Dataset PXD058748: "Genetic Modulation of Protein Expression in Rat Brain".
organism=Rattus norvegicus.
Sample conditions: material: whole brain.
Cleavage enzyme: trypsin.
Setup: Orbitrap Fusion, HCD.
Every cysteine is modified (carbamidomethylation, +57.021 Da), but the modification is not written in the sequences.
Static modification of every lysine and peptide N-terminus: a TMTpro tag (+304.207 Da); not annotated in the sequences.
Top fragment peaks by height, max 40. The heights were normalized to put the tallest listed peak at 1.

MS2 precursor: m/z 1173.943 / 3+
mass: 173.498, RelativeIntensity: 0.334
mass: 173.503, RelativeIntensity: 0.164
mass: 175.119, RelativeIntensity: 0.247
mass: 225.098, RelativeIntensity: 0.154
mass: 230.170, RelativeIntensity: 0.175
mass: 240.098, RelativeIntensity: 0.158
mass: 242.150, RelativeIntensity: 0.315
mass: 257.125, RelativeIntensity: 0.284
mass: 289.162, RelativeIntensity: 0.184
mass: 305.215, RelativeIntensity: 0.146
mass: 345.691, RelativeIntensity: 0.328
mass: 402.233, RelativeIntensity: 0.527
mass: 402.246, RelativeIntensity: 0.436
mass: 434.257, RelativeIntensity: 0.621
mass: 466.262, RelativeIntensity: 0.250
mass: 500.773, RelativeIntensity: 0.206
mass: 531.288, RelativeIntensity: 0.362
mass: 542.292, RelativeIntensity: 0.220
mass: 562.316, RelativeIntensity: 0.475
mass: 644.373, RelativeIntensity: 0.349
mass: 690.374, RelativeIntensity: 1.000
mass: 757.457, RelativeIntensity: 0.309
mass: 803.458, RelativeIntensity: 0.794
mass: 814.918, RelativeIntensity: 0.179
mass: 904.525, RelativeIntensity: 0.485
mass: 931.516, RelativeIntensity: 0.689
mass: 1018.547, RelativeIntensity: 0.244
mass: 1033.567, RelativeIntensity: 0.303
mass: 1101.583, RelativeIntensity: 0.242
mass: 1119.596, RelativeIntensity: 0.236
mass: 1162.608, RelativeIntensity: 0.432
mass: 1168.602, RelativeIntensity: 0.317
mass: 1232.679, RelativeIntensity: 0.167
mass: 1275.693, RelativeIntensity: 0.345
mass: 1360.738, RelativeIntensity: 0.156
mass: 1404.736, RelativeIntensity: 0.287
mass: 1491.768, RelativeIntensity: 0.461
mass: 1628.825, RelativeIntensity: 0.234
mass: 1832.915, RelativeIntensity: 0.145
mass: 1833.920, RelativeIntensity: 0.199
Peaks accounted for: y1 +R = 175.119 | y2 +N = 289.162 | y3 +L = 402.246 | y4 +E = 531.288 | y5 +L = 644.373 | y6 +L = 757.457 | y7 +F = 904.525 | y8 +E = 1033.567 | y9 +E = 1162.608 | y10 +I = 1275.693 | y11 +E = 1404.736 | y12 +S = 1491.768 | y13 +H = 1628.825 | y13++ = 814.918 | y15 +GF = 1832.915 | b1 +E = 434.257 | b2 +Q = 562.316 | b3 +Q = 690.374 | b4 +L = 803.458 | b5 +Q = 931.516 | b6 +S = 1018.547 | b7 +T = 1119.596 | b8 +L = 1232.679 | b9 +Q = 1360.738 | b7-H2O = 1101.583 | internal HS = 225.098 | internal QL = 242.150 | internal QQ = 257.125 | intact tag = 305.215 | y15 isotope = 1833.920
Peptide matches:
1. EQQLQSTLQQAQGFHSEIEEFLLELNR (0.99)
Intensity explained: 80%; Backbone bonds with an ion: 23 of 26; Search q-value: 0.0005; Source protein: Microtubule-actin cross-linking factor 1 (Macf1, D3ZHV2); Residues: 4366-4392; Protein's organism: Rattus norvegicus; Measured neutral mass: 3518.807 Da